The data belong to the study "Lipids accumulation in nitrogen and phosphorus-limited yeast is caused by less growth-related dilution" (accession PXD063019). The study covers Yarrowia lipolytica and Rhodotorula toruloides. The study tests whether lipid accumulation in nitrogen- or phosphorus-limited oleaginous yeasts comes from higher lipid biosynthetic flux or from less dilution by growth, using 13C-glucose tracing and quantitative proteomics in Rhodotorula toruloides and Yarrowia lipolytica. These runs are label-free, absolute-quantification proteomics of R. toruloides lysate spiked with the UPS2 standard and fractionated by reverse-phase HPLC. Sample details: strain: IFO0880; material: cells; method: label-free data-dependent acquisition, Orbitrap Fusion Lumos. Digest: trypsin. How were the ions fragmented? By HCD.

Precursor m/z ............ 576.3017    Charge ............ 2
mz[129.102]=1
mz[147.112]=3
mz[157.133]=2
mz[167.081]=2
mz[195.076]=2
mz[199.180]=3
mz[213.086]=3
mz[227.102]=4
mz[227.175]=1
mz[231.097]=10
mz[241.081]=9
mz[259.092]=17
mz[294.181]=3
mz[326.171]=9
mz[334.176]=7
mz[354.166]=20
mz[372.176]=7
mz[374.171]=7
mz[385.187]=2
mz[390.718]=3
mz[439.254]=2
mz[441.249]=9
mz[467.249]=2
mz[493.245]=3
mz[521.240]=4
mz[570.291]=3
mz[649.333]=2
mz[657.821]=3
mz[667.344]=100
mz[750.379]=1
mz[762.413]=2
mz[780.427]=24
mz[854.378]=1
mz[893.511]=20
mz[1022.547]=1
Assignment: EEILPEFFK
Estimated probability: 0.99
Close rivals: -
Modifications: none
Precursor error: -1.9 ppm
Share of listed intensity explained: 90%
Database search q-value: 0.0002
Precursor neutral mass: 1150.589 Da
Assigned peaks:
mz[129.102]=1 = y1-H2O
mz[147.112]=3 = y1
mz[157.133]=2 = ?
mz[167.081]=2 = ?
mz[195.076]=2 = ?
mz[199.180]=3 = int IL-CO
mz[213.086]=3 = ?
mz[227.102]=4 = int PE
mz[227.175]=1 = int IL
mz[231.097]=10 = a2
mz[241.081]=9 = b2-H2O
mz[259.092]=17 = b2
mz[294.181]=3 = y2
mz[326.171]=9 = ?
mz[334.176]=7 = y5²⁺
mz[354.166]=20 = b3-H2O
mz[372.176]=7 = b3
mz[374.171]=7 = int PEF
mz[385.187]=2 = ?
mz[390.718]=3 = y6²⁺
mz[439.254]=2 = ?
mz[441.249]=9 = y3
mz[467.249]=2 = b4-H2O
mz[493.245]=3 = ?
mz[521.240]=4 = int PEFF
mz[570.291]=3 = y4
mz[649.333]=2 = y5-H2O
mz[657.821]=3 = ?
mz[667.344]=100 = y5
mz[750.379]=1 = ?
mz[762.413]=2 = y6-H2O
mz[780.427]=24 = y6
mz[854.378]=1 = ?
mz[893.511]=20 = y7
mz[1022.547]=1 = y8